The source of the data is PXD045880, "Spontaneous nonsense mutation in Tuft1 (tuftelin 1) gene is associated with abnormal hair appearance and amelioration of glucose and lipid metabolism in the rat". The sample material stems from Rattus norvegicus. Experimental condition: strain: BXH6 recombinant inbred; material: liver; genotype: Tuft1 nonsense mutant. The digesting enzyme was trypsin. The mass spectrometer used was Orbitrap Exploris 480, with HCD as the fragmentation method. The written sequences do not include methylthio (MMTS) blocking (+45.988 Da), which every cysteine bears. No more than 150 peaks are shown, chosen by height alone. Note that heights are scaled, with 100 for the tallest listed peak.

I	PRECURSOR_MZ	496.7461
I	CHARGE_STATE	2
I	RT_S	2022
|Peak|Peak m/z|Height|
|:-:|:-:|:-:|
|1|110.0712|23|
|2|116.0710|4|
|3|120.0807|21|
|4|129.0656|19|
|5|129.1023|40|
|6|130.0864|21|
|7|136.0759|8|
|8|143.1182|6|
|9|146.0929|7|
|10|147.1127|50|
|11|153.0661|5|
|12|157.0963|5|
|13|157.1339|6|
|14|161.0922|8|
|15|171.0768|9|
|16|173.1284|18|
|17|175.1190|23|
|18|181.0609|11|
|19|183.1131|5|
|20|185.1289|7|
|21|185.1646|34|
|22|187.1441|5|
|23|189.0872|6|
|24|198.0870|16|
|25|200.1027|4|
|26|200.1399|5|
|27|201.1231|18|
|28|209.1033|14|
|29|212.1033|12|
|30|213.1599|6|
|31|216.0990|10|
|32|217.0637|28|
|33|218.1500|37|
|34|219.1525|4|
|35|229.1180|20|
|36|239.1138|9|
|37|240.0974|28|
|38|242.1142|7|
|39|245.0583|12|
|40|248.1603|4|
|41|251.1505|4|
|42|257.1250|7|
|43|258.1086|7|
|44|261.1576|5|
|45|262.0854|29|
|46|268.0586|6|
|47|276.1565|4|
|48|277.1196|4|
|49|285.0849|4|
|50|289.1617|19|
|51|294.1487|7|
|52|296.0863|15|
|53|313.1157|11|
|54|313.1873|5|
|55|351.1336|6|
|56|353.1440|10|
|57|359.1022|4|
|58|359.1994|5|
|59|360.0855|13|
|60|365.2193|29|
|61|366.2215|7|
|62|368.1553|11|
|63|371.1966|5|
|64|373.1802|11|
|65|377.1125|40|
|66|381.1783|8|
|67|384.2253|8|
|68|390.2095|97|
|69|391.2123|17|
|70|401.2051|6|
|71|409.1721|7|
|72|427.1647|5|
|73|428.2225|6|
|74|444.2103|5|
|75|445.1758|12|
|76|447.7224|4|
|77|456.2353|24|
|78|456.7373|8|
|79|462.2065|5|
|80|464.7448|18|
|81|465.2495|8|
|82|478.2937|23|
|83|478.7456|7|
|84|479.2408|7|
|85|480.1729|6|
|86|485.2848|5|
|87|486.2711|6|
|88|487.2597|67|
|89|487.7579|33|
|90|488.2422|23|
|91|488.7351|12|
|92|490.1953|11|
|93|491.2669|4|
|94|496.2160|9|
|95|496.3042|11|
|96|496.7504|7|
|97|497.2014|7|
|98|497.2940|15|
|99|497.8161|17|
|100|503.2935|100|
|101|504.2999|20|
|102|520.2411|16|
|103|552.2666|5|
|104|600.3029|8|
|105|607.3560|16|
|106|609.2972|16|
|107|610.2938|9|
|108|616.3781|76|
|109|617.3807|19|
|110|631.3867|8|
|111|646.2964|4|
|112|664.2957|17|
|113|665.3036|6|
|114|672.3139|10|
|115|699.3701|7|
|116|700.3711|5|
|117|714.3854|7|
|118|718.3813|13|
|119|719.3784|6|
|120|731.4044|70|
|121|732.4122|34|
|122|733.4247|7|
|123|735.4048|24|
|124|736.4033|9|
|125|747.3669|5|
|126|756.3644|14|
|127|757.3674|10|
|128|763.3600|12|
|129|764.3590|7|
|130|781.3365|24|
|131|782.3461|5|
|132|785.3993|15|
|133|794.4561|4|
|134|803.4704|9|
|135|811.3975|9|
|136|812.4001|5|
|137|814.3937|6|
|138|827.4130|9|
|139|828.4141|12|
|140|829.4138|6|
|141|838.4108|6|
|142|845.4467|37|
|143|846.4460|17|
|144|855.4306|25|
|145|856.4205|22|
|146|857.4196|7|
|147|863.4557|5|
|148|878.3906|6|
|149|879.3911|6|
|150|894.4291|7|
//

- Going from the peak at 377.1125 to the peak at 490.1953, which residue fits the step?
  The gap comes to 113.0828. The residue that fits is leucine or isoleucine (L/I), residue mass 113.0841.

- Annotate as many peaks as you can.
  175.1190 y1, 198.0870 b2-CH4SO, 245.0583 b2-NH3, 262.0854 b2, 289.1617 y2, 313.1157 b3-CH4SO, 359.1022 b3-H2O, 360.0855 b3-NH3, 373.1802 y3-NH3, 377.1125 b3, 390.2095 y3, 391.2123 y3 isotope, 464.7448 p-CH4SO^2, 465.2495 p-CH4SO^2 isotope, 485.2848 y4-H2O, 486.2711 y4-NH3, 490.1953 b4, 503.2935 y4, 504.2999 y4 isotope, 616.3781 y5, 617.3807 y5 isotope, 731.4044 y6, 732.4122 y6 isotope, 828.4141 y7-NH3, 829.4138 y7-NH3 isotope, 845.4467 y7, 846.4460 y7 isotope

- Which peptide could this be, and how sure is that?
  M[Oxidation]NDLLTNR (99%)

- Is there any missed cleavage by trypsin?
  None.

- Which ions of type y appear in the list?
  y1, y2, y3, y4, y5, y6 and y7.

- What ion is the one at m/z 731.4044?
  m/z 731.4044 is y6: the last 6 residues (DLLTNR), charge 1+.

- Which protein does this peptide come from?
  Liver carboxylesterase B-1 (Q63010), residues 97 to 104 (shared; other genes: 4).